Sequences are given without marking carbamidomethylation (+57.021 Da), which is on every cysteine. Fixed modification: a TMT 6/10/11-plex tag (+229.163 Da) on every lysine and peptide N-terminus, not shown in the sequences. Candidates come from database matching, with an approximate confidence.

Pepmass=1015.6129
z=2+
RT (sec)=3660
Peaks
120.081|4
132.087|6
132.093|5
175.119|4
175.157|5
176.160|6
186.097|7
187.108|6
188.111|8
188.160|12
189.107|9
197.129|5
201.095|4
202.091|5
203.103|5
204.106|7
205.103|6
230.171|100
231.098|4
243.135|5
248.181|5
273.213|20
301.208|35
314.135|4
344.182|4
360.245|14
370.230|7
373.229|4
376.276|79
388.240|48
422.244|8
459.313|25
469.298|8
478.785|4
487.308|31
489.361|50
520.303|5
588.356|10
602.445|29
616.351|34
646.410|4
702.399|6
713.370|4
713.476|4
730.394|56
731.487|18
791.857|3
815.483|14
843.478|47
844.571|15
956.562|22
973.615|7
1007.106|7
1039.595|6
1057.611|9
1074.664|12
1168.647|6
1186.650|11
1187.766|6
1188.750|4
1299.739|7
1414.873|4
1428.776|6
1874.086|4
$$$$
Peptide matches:
* ASVENLLTEIEILK | almost certain, 99%
Mods: only the fixed ones
Calculated monoisotopic mass: 2029.2077 Da
Intensity explained: 84%
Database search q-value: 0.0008
Protein's organism: Mus musculus
Precursor neutral mass: 2029.211 Da
Ions assigned:
230.171 → tag ion
376.276 → y1
730.394 → b5
489.361 → y2
388.240 → b2
843.478 → b6
301.208 → b1
616.351 → b4
487.308 → b3
602.445 → y3
459.313 → a3
956.562 → b7
273.213 → a1
731.487 → y4
844.571 → y5
360.245 → a2
815.483 → a6
1074.664 → y7
1186.650 → b9
588.356 → a4
1057.611 → b8
469.298 → b3-H2O
973.615 → y6
1299.739 → b10
1007.106 → precursor-NH3^2
370.230 → b2-H2O
1428.776 → b11
702.399 → a5
1039.595 → b8-H2O
187.108 → int. SV
1168.647 → b9-H2O
203.103 → int. TE-CO
243.135 → int. EI
713.476 → y4-H2O
1414.873 → y10
231.098 → int. TE
713.370 → b5-NH3
344.182 → int. LTE

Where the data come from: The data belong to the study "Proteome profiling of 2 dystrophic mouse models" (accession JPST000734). Material from Mus musculus was analysed. Recorded for this sample: strain: C57BL/6 background; material: tibialis anterior muscle; health: mixed: healthy and Duchenne muscular dystrophy models; time: 16 weeks of age; multiplexed genotypes: wild type, mdx, mdx52 (3 mice each); fraction: IEF fraction 36. Enzyme used for proteolysis: trypsin. MS instrument: Q Exactive | fragmentation: HCD.